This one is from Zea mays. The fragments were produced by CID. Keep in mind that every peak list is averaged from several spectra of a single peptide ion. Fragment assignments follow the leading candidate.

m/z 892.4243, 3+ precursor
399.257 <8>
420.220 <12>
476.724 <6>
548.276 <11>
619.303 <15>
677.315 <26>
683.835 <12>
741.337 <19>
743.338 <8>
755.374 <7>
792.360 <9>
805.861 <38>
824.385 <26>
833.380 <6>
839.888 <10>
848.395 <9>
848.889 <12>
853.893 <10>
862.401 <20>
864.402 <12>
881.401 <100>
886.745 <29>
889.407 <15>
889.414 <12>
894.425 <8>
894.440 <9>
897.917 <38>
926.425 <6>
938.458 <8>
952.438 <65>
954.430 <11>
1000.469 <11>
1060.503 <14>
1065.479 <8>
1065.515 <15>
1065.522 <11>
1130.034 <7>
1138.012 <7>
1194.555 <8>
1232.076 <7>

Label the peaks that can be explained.
  420.220 y3 +SWK
  548.276 y4 +Q
  677.315 y5 +E
  824.385 y6 +F
  881.401 y7 +G
  952.438 y8 +A
  476.724 y8++
  1065.522 y9 +L
  1194.555 y10 +E
  833.380 y14++
  1130.034 y19++
  619.303 b11++
  683.835 b12++ +E
  741.337 b13++ +D
  805.861 b14++ +E
  862.401 b15++ +L
  897.917 b16++ +A
  926.425 b17++ +G
  853.893 b15-NH3++
  889.414 b16-NH3++
  886.745 precursor-NH3+++

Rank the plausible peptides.
#1 VDTTQTLHNLNEDELAGFEQSWK, secure, 99%

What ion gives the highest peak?
What appears at m/z 881.401 is y7, namely the last 7 residues (GFEQSWK), charge 1+.

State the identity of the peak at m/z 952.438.
At m/z 952.438: y8, corresponding to the last 8 residues (AGFEQSWK), charge 1+.